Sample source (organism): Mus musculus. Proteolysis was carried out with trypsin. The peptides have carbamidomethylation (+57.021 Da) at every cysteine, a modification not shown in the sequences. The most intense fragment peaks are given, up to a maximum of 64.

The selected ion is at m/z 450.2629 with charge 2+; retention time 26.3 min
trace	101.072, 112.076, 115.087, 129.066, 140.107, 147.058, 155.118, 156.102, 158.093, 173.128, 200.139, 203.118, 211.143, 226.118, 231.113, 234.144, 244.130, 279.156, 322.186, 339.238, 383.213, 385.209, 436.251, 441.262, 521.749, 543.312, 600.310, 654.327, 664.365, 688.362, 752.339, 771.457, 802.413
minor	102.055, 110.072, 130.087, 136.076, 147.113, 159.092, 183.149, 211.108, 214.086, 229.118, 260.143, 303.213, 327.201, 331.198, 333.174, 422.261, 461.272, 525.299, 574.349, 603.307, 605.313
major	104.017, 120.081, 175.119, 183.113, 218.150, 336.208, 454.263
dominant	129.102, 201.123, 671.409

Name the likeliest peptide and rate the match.
EVPLKDAK
Confidence: near certain, 99%

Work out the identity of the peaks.
a2	201.123
y1-H2O	129.102
y6	671.409
y6(2+)	336.208
y2	218.150
internal-PLKD	454.263
y1	147.113
internal-PLKDA	525.299
y4	461.272
internal-PL-CO	183.149
a1	102.055
y1-NH3	130.087
b2	229.118
y3	333.174
y6-H2O(2+)	327.201
b2-H2O	211.108
internal-PLK	339.238
b6-H2O	664.365
internal-PL	211.143
y2-H2O	200.139
internal-KD	244.130
p-H2O(2+)	441.262

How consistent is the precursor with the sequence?
Calc. m/z 450.2635, error -1.3 ppm.